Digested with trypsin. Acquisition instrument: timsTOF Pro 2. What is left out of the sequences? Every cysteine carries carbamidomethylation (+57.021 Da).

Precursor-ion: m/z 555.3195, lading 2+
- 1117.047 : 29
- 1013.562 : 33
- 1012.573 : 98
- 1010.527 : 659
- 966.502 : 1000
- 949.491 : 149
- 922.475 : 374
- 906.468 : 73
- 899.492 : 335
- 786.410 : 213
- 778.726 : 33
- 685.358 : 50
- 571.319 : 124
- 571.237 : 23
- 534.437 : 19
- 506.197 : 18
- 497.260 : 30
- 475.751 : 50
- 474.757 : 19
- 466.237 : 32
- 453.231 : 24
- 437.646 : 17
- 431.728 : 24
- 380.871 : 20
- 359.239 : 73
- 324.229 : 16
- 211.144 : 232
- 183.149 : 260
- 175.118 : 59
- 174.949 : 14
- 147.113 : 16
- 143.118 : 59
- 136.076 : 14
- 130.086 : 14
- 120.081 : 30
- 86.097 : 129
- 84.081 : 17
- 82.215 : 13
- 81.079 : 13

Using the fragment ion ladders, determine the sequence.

The neutral mass calculated from the precursor m/z 555.3195 and charge 2+ is 1108.624 Da.

Start at 19.018 (water plus a proton) and follow the y series from the C-terminus:
y1 175.118: +156.100 = R
y3 359.239: +184.121 = possibly A + L/I (order not shown)
y5 571.319: +212.080 = possibly D + P (order not shown)
y6 685.358: +114.039 = N
y7 786.410: +101.052 = T
y8 899.492: +113.082 = L/I
y9 1012.573: +113.081 = L/I
Going from the last y ion to the whole peptide (MH+): 97.06 = P

Reading the b ions from the N-terminus, with a proton (1.007) as the start:
b2 211.144: +210.137 = possibly L/I + P (order not shown)
b3 324.229: +113.085 = L/I

Sequence with mass gaps: PLLTN[212.080][184.121]R. L is written for L/I.

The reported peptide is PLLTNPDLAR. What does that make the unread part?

212.080: PD, 212.080 by calculation
184.121: LA, 184.121 by calculation
The whole peptide comes to 1108.624 Da, against 1108.624 measured.

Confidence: near certain
Matched peaks: L/I immonium (86.097), y1 (175.118), a2 (183.149), b2 (211.144), b3 (324.229), y3 (359.239), y5 (571.319), y6 (685.358), y7 (786.410), y8 (899.492), y9 (1012.573)